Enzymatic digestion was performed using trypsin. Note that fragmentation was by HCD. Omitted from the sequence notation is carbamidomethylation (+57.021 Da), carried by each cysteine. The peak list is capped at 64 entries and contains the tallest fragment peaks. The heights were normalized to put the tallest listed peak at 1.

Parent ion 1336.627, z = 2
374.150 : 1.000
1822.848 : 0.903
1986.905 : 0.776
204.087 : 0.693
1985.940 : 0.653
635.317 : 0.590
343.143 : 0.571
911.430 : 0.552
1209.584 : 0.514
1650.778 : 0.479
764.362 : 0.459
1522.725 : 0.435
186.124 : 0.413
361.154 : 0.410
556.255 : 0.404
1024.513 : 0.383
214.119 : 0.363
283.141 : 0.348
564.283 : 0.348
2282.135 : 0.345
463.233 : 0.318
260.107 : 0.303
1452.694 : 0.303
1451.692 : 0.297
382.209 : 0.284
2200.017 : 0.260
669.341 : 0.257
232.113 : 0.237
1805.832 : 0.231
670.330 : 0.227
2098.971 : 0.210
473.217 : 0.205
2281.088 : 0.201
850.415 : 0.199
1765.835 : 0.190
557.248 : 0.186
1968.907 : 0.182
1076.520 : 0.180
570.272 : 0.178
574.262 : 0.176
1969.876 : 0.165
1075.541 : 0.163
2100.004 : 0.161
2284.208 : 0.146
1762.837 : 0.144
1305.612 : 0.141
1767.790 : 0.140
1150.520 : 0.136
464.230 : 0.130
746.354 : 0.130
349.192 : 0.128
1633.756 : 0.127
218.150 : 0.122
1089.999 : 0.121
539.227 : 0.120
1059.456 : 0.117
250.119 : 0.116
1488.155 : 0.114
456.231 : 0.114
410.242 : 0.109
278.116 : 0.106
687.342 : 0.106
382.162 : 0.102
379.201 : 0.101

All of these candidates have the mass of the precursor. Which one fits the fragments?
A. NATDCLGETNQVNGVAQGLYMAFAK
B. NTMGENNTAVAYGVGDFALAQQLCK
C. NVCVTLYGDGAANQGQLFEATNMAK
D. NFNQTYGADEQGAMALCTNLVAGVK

NVCVTLYGDGAANQGQLFEATNMAK, listed as C. The number of matched b and y ions is 1 for A, 0 for B, 25 for C and 0 for D.

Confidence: firm, 99%
Fragment annotation: a2 (186.124), b2 (214.119), y2 (218.150), VC-CO internal (232.113), VC internal (260.107), CVT-H2O internal (343.143), y3 (349.192), CVT internal (361.154), b3 (374.150), y4 (463.233), b4 (473.217), b5-H2O (556.255), b5-NH3 (557.248), y5 (564.283), b5 (574.262), y6 (635.317), y12 2+ (669.341), b6-NH3 (670.330), b6 (687.342), y7-H2O (746.354), y7 (764.362), b7 (850.415), y8 (911.430), y9 (1024.513), b11 (1150.520), y11 (1209.584), y13 (1451.692), y13 isotope (1452.694), y14 (1522.725), y16-NH3 (1633.756), y16 (1650.778), y17 (1765.835), y18-NH3 (1805.832), y18 (1822.848), y19-NH3 (1968.907), y19 (1985.940), y20 (2098.971), y21 (2200.017), y22-H2O (2281.088)